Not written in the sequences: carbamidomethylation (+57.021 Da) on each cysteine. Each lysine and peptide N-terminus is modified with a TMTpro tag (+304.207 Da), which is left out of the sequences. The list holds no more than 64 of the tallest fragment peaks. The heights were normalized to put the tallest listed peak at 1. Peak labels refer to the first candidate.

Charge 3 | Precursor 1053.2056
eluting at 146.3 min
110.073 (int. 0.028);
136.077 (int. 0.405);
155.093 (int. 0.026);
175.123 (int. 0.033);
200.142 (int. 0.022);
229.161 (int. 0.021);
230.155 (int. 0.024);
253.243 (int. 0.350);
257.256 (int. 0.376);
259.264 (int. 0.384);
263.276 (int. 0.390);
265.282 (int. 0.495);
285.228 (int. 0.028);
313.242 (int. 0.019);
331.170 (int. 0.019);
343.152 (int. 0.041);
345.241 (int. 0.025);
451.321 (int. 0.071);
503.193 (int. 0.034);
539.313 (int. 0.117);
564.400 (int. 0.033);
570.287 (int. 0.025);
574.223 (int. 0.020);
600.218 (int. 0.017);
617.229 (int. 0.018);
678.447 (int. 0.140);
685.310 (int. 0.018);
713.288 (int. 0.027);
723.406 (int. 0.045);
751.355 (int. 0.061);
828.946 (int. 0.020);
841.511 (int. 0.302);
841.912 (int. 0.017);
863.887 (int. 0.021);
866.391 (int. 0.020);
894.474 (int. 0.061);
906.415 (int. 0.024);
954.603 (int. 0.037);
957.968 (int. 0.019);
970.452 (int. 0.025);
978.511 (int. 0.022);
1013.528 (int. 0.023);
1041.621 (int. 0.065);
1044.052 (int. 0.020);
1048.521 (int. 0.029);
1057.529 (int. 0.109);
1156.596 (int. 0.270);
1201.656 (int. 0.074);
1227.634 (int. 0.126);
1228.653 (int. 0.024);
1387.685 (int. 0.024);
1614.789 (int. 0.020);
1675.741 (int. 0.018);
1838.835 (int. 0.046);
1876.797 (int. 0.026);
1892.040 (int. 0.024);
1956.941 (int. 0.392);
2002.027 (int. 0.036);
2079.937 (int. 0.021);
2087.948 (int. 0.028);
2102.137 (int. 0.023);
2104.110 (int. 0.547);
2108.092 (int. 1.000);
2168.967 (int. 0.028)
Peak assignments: 451.321 y1, 564.400 y2, 678.447 y3, 841.511 y4, 954.603 y5, 1041.621 y6, 1201.656 y7, 828.946 y11^2+, 2002.027 y15, 539.313 b2, 723.406 b4, 894.474 b6, 1057.529 b7, 1156.596 b8, 1227.634 b9, 1387.685 b10, 1614.789 b13, 1956.941 b16, 503.193 int DNIC, 136.077 imm. Y
Suggested sequence: YAPSGNYVACGGLDNICSIYNLK 99%
PTMs: only the fixed ones
Matched intensity: 35%
Neutral mass: 3156.595 Da
Peptide ends: one end was not made by the enzyme

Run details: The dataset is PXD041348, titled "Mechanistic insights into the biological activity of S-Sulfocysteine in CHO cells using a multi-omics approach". The sample originates from Cricetulus griseus. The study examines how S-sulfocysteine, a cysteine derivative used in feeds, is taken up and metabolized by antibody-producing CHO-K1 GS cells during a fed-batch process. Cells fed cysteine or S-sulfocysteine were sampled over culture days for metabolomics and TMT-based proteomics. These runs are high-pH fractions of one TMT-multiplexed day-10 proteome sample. Experimental condition: run type: fraction series; strain: CHO-K1 GS; material: cells; extract: tryptic peptides, high pH reversed-phase fraction; fraction: fraction 3. The peptides result from digestion with trypsin. Data acquired on timsTOF Pro.